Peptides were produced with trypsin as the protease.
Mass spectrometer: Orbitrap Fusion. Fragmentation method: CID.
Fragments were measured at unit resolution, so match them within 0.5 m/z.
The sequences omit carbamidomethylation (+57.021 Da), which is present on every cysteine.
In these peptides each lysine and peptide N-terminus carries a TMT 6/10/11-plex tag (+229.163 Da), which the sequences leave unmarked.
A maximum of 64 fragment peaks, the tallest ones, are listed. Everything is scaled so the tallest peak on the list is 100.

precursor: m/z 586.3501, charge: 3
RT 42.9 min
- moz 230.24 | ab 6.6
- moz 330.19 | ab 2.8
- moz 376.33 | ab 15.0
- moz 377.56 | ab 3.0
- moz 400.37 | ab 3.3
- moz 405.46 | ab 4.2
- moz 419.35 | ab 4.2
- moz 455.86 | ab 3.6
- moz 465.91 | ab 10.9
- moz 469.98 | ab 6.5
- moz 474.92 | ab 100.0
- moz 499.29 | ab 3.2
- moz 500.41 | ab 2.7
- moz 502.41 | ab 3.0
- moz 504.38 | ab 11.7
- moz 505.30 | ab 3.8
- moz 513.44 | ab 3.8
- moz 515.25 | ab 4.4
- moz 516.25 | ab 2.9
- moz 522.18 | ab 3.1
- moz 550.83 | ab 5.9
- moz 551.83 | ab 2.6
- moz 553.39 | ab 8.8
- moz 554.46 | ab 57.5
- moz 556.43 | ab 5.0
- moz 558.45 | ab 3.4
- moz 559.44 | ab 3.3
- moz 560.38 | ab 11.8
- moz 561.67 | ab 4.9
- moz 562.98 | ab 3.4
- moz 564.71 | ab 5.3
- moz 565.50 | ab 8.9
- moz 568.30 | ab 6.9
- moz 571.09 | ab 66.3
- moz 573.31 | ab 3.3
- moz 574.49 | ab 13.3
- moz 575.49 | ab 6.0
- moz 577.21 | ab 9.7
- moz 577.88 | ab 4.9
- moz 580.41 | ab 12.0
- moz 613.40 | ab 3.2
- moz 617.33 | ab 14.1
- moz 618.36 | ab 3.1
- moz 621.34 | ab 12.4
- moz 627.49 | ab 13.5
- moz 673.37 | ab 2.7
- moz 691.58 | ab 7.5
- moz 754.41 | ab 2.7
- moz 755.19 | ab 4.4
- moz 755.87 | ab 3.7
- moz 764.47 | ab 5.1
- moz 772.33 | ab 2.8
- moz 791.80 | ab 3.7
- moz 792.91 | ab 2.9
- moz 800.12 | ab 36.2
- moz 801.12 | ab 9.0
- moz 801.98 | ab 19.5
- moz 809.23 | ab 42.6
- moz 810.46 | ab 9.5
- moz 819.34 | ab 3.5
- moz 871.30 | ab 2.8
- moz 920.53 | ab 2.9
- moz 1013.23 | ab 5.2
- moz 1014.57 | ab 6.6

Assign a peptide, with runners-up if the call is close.
KSYTSDLQK
Assignment confidence: 0.95

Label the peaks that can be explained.
y_1 (376.33), b_4 2+ (469.98), y_2 (504.38), y_2 isotope (505.30), b_5 2+ (513.44), b_6 2+ (571.09), precursor-H2O 3+ (580.41), y_3 (617.33), y_3 isotope (618.36), b_7 2+ (627.49), b_8 2+ (691.58), y_6 (920.53)

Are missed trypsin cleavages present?
missed=1; after K1.